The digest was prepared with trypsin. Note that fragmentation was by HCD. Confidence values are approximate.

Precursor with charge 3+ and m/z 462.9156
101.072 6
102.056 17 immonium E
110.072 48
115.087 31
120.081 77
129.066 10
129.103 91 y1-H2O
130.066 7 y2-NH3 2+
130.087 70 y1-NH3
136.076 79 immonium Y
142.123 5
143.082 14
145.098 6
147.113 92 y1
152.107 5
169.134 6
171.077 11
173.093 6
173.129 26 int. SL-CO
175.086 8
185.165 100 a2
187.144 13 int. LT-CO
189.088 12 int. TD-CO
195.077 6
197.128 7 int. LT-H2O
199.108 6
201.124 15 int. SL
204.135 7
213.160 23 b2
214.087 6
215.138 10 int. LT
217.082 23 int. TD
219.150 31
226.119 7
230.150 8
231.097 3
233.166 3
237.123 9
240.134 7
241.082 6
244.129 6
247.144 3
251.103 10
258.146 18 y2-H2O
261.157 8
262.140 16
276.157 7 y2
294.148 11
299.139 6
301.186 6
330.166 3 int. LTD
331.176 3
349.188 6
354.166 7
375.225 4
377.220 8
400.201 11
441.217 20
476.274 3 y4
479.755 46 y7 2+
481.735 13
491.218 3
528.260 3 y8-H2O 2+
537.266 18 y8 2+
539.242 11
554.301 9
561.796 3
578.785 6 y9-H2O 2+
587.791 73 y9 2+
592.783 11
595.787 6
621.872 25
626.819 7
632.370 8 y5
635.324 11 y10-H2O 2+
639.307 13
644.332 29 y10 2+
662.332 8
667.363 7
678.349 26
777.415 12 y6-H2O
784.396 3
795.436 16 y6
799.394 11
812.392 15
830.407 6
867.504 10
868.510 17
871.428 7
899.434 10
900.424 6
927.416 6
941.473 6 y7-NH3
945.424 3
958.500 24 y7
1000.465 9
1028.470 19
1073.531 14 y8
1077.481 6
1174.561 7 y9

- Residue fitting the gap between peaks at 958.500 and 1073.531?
  It works out to 115.031, which fits aspartate (D) (residue mass 115.027).

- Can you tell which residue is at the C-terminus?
  That is lysine (K).

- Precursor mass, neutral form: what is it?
  Computed: 1385.725 Da. Method: (m/z − 1.00728) × 3.

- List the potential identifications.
  1. VLTDYYRSLEK	confident

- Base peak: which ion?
  It is a2 at m/z 185.165: the first 2 residues (VL), charge 1+, minus CO.

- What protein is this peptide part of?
  Bifunctional 3'-phosphoadenosine 5'-phosphosulfate synthase 2 (PAPSS2, O95340), residues 603 to 613.

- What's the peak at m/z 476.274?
  m/z 476.274 represents y4, namely the last 4 residues (SLEK), charge 1+.